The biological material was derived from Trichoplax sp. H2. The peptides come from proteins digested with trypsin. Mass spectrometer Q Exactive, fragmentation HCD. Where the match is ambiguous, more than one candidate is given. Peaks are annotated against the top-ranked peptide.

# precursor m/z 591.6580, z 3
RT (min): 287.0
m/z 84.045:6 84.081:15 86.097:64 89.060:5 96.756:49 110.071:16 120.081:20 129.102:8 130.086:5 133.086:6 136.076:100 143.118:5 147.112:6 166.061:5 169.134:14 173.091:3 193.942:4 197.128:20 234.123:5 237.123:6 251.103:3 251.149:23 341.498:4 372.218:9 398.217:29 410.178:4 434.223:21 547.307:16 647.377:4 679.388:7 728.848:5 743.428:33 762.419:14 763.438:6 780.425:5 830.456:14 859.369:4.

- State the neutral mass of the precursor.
  1771.952 Da, obtained as 3 × (m/z − 1.00728).

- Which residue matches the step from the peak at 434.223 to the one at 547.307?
  That is a gap of 113.084, so it matches leucine or isoleucine (L/I) (residue mass 113.084).

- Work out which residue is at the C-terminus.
  Lysine, written K.

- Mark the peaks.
  84.045 → imm(E-H2O)
84.081 → imm(K-NH3)
86.097 → imm(L/I)
110.071 → imm(H)
120.081 → imm(F)
129.102 → y1-H2O
130.086 → y1-NH3
136.076 → imm(Y)
147.112 → y1
169.134 → int(PV-CO)
173.091 → int(AT)
197.128 → int(PV)
251.103 → int(YS)
251.149 → b2
372.218 → y7++
398.217 → b3
434.223 → y4
547.307 → y5
679.388 → b6
743.428 → y7
762.419 → b7-H2O
830.456 → y8

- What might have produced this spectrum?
  IHFPLATYSPVISAEK
Match probability: 99%

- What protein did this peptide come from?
  Tubulin alpha chain (TRIADDRAFT_63797, B3RTC4, Trichoplax adhaerens), residues 276 to 291 (other genes whose proteins hold it: 2).

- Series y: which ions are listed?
  y1, y4, y5, y7 and y8.

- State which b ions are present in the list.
  b2, b3 and b6.